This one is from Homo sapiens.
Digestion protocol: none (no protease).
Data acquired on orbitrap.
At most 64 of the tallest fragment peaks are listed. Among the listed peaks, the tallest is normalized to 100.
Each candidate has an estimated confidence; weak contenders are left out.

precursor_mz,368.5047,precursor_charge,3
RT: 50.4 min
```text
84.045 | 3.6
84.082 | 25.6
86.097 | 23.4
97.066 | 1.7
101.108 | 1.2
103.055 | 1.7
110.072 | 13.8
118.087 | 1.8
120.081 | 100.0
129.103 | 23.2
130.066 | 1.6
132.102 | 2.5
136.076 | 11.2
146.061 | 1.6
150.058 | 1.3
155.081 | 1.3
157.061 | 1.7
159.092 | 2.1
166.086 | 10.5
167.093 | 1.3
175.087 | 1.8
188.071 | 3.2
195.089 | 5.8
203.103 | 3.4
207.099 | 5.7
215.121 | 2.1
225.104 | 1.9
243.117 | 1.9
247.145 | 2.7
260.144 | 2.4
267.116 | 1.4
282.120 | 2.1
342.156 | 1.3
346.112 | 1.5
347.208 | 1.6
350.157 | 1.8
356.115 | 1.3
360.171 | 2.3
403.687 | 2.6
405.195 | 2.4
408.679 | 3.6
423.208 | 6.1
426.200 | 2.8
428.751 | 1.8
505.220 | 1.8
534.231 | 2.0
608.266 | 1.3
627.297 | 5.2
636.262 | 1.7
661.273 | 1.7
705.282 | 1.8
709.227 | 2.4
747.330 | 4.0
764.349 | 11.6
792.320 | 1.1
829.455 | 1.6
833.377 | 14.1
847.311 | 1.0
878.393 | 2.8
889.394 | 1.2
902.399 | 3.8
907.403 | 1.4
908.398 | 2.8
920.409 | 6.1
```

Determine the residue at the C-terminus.
Phenylalanine, i.e. F.

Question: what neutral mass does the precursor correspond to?
With 1.00728 as the proton mass, (m/z − 1.00728) × 3 = 1102.492 Da.

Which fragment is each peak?
| m/z | ion |
|---|---|
| 166.086 | y1 |
| 534.231 | y5 |
| 260.144 | b2 |
| 423.208 | b3 |
| 627.297 | b5 |
| 764.349 | b6 |
| 426.200 | b7^2 |
| 243.117 | b2-17 |
| 405.195 | b3-18 |
| 203.103 | b3-18^2 |
| 747.330 | b6-17 |
| 833.377 | b7-18 |
| 920.409 | b8-18 |
| 101.108 | a1 |
| 167.093 | GH-28 internal |
| 195.089 | GH internal |
| 282.120 | GHS internal |
| 342.156 | FGH internal |
| 505.220 | YFGH internal |
| 84.082 | imm K-17 |
| 110.072 | imm H |
| 120.081 | imm F |
| 136.076 | imm Y |

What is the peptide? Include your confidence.
1) KMYFGHSSF, confident

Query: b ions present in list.
b2, b3, b5, b6 and b7.

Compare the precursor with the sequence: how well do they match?
Error in ppm: +1.5 (calculated m/z 368.5041).